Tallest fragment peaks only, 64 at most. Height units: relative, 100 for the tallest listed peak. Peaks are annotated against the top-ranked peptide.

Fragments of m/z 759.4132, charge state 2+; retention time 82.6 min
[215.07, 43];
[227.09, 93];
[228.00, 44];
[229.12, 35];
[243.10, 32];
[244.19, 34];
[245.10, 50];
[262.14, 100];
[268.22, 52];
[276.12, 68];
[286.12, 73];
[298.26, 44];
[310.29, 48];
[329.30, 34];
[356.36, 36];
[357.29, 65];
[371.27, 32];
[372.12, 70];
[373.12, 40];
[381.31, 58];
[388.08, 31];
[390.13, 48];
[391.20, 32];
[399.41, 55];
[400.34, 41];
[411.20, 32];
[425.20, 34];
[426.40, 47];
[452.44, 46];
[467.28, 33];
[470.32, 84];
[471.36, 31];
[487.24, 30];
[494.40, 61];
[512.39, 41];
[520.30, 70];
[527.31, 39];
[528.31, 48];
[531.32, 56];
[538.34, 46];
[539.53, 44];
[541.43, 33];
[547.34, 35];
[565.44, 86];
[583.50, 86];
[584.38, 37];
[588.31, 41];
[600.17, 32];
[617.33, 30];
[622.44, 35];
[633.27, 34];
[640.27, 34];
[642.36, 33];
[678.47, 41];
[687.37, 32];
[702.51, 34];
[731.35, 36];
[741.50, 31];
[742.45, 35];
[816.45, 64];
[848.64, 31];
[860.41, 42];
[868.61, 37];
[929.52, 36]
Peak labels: 262.14 -> y2+ +NE, 390.13 -> y3+ +Q, 227.09 -> b2+ +LL, 298.26 -> b3+ +A, 399.41 -> b4+ +T, 512.39 -> b5+ +L, 583.50 -> b6+ +A, 868.61 -> b9+ +LGD, 584.38 -> b6+ isotope
Possible peptides:
1. LLATLALGDLFQNE (confidence 98%)
PTMs: none; Theoretical neutral mass: 1516.8137 Da; Precursor mass error: -1.2 ppm; Matched intensity: 18%; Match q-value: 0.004; Residues the ladder does not order: L7-D9, L10-F11, N13-E14

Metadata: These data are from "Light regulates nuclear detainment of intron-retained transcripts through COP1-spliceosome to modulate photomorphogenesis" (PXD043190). Taxonomy: Arabidopsis thaliana. Sample details: genotype: DCS4 overexpression (Flag tag); treatment: immunoprecipitation bait DCS4 (Flag tag). Protein digestion was performed with trypsin. Acquired on Orbitrap Fusion with HCD. MS2 resolution: low (0.5 m/z tolerance).